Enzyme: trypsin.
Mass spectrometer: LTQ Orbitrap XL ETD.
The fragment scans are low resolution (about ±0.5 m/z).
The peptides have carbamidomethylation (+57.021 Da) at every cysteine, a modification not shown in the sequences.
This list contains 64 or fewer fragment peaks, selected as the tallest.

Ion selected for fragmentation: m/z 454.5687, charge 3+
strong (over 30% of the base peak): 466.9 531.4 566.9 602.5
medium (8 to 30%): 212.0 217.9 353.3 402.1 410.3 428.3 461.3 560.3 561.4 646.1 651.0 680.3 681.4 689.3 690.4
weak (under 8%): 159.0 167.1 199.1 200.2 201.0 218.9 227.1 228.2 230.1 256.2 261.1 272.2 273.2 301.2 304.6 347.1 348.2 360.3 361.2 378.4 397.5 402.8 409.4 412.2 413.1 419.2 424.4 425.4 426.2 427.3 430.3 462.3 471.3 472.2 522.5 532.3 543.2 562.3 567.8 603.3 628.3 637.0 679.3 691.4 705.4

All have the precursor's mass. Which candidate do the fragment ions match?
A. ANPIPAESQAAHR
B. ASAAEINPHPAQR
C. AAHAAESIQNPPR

Option B: ASAAEINPHPAQR.

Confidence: 99%
Ions assigned: 159.0 (b2), 212.0 (b3-H2O), 230.1 (b3), 301.2 (b4), 353.3 (y6^2), 410.3 (y7^2), 430.3 (b5), 466.9 (y8^2), 471.3 (y4), 472.2 (y4 M+1), 531.4 (y9^2), 543.2 (b6), 566.9 (y10^2), 602.5 (y11^2), 646.1 (y12^2), 705.4 (y6)